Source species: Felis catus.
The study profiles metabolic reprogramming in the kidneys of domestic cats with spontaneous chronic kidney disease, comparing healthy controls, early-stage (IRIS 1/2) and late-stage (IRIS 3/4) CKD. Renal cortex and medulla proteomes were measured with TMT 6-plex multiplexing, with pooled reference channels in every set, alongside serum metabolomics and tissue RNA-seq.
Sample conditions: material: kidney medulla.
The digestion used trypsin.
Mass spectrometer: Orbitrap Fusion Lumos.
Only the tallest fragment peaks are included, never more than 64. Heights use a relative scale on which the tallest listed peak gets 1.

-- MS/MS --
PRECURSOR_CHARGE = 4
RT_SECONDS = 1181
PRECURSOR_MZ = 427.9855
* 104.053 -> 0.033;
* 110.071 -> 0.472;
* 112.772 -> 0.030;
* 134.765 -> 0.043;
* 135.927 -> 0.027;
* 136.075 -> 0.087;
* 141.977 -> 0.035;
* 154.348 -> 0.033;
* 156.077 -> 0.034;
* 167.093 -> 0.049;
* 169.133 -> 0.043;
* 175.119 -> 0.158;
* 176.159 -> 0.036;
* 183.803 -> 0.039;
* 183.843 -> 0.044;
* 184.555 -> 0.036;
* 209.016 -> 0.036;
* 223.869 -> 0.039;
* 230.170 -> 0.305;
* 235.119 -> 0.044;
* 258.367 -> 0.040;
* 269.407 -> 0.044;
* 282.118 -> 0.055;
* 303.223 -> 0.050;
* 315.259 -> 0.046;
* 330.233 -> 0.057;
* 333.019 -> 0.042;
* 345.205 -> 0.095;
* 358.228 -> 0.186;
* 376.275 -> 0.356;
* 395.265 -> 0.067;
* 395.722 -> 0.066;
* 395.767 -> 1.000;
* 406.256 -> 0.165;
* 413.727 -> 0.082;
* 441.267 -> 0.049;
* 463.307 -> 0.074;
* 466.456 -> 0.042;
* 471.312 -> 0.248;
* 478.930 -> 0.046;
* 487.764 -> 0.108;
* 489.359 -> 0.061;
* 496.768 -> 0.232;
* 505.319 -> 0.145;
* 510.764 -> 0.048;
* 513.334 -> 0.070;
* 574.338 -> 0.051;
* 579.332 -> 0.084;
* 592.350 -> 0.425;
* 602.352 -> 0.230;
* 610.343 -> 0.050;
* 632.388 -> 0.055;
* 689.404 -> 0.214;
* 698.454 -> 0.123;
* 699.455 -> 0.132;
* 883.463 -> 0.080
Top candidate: [+229.1629]-QLMHSGHPSEK[+229.1629]
Conf.: very strong
Elemental formula: C68[13C]8H123N19[15N]2O21S; Theoretical neutral mass: 1707.9132 Da; Mass error: -0.2 ppm; Intensity explained: 48%; Bond coverage: 9 of 10; Protein's organism: Felis catus; Precursor neutral mass: 1707.913 Da
Peak identities: {"104.05": "imm(M)", "110.07": "imm(H)", "230.17": "whole tag", "235.12": "int. HP", "282.12": "int. HSG", "330.23": "a1", "345.21": "y4^2", "358.23": "b1", "376.28": "y1", "413.73": "b5^2", "471.31": "b2", "505.32": "y2", "510.76": "b7^2", "574.34": "y3-H2O", "592.35": "y3", "602.35": "b3", "689.40": "y4", "883.46": "b6"}